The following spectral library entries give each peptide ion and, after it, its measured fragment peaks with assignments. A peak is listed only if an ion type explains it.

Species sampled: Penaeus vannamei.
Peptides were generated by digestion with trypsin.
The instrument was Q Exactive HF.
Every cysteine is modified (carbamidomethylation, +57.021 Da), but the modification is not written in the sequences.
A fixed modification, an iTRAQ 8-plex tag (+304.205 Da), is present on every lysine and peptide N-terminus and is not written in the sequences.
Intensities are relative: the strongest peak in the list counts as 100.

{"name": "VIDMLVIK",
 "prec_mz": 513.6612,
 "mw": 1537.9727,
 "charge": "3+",
 "mz": [104.053,282.703,404.278,451.314,517.363,564.400,632.389,663.466,735.436,763.430,876.513,975.584],
 "height": [24,8,29,100,11,56,69,15,8,51,27,7],
 "label": ["M immonium","y2++","b1","y1","b2","y2","b3","y3","a4","b4","b5","b6"]}
Match confidence: very high, 99%